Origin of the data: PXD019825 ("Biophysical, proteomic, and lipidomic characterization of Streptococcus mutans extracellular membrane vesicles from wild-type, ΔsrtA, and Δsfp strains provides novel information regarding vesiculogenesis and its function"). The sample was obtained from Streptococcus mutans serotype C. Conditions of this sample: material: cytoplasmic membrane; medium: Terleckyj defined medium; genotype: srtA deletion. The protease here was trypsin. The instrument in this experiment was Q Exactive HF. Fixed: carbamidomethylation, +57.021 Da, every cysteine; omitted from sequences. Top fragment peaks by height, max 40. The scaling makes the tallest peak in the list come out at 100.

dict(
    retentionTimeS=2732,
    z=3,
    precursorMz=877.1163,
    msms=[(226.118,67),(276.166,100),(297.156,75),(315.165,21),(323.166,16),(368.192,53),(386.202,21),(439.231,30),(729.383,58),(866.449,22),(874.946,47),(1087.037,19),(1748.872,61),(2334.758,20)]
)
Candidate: AAATAAPQAQPQTVEQVTHPAAVDTR [very likely]
Mods: none
Calculated mass: 2628.3256 Da
Error: +0.6 ppm
Bonds covered: 7 of 25
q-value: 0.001
Protein's organism: Streptococcus mutans
Neutral mass: 2628.327 Da
Stretches of unproven order: A1-T4, P7-Q10, P11-T18, P20-D24, T25-R26
Ion assignments:
276.166 y2
729.383 y7
866.449 y8
1748.872 y16
874.946 y16 2+
1087.037 y20 2+
315.165 b4
386.202 b5
297.156 b4-H2O
368.192 b5-H2O
439.231 b6-H2O
226.118 int(PQ)